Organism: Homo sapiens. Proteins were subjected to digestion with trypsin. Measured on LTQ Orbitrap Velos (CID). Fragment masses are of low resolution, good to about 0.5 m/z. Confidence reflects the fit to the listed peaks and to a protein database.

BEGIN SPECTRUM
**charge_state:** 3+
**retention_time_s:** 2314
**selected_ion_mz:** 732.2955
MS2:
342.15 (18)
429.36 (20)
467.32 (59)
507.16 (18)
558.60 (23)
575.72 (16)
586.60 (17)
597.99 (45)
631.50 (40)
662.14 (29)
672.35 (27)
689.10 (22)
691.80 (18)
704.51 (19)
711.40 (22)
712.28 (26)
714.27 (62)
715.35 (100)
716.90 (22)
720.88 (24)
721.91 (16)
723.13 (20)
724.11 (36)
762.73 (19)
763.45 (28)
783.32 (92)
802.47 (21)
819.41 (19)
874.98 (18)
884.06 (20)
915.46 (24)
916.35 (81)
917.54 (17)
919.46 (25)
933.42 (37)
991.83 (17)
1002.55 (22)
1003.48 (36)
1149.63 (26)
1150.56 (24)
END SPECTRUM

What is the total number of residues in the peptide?
Number of residues: 19.

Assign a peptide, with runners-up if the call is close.
- TGDEEVNQEFINM[+15.9949]NESDAH 99%

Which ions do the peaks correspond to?
342.15 y3+ | 429.36 y4+ | 467.32 y8++ | 575.72 b10++ | 631.50 b6+ | 662.14 y11++ | 672.35 y6+ | 689.10 b12++ | 716.90 y12-H2O++ | 762.73 b13++ | 802.47 y7-NH3+ | 819.41 y7+ | 874.98 b15-H2O++ | 884.06 b15++ | 915.46 y8-H2O+ | 933.42 y8+ | 1002.55 b9+ | 1149.63 b10+